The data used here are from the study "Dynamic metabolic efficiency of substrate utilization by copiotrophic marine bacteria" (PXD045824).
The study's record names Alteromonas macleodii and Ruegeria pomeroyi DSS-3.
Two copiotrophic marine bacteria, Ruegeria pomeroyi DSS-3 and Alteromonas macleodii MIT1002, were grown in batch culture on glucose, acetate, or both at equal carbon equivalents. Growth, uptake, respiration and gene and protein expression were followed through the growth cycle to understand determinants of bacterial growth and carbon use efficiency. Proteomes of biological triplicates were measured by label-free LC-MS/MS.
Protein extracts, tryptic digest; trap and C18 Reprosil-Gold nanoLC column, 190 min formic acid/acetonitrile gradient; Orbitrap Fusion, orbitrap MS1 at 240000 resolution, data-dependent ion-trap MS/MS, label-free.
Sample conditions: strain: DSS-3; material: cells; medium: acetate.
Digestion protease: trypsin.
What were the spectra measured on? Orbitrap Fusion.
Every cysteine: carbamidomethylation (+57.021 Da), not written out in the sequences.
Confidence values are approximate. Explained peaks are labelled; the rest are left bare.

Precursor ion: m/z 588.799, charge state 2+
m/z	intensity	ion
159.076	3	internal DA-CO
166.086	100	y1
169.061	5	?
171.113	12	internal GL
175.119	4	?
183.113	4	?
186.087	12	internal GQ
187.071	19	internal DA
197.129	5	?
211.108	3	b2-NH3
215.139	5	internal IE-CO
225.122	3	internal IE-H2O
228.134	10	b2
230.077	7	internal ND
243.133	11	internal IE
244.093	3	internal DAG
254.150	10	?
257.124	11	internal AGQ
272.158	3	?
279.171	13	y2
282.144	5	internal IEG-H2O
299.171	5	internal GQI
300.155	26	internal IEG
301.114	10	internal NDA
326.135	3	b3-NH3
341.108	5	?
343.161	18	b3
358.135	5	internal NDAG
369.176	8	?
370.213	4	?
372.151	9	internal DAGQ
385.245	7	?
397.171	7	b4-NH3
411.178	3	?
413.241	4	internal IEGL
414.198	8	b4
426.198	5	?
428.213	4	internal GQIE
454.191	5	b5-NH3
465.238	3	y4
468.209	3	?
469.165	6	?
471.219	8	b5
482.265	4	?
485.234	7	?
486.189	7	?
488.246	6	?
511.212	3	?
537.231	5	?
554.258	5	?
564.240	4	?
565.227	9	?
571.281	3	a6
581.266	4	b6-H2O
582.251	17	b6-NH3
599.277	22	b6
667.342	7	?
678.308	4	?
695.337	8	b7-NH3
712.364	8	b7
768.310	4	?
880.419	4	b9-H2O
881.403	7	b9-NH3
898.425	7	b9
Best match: LNDAGQIEGLF (95%)
Formula: C52H81N13O18; Monoisotopic mass: 1175.5823 Da; Share of listed intensity explained: 75%; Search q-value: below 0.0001; Taxon: Ruegeria pomeroyi; Precursor neutral mass: 1175.583 Da